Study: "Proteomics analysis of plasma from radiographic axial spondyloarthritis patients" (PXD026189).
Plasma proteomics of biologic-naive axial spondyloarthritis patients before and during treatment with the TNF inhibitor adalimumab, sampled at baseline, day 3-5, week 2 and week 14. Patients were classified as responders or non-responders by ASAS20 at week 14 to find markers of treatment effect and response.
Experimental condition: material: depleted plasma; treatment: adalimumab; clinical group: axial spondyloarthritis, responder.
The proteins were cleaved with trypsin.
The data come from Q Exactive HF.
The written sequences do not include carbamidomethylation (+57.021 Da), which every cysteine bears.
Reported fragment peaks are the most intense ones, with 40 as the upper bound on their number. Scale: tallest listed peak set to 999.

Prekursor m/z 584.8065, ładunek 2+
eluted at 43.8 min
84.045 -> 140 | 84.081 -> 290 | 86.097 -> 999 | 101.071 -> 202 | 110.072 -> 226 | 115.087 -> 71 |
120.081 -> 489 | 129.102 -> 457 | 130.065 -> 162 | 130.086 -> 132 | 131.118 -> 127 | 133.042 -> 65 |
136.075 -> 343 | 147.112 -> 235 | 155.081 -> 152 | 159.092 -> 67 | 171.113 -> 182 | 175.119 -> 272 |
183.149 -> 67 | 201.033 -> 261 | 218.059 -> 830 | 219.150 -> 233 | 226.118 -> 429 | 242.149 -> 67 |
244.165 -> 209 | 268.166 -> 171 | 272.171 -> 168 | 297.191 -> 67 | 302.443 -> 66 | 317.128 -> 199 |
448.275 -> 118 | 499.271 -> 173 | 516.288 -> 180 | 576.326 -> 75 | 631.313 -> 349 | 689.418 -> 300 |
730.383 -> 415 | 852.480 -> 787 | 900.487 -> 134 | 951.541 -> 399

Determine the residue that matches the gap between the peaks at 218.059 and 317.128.
The match is valine (V): gap 99.069, residue mass 99.068.

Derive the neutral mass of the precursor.
1167.598 Da = 2 × (m/z − 1.00728).

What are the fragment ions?
147.11 -> y1, 448.28 -> y4, 576.33 -> y5, 689.42 -> y6, 852.48 -> y7, 951.54 -> y8, 218.06 -> b2, 317.13 -> b3, 129.10 -> y1-H2O, 130.09 -> y1-NH3, 242.15 -> int. LQ, 84.05 -> imm Q-NH3, 84.08 -> imm K-NH3, 86.10 -> imm L/I, 101.07 -> imm Q, 133.04 -> imm C(cam), 136.08 -> imm Y

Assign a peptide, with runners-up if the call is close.
GCVYLQTSLK (0.99)

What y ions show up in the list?
y1, y4, y5, y6, y7 and y8.

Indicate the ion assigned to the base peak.
Ion imm L/I is the peak at m/z 86.097: the immonium ion of leucine or isoleucine.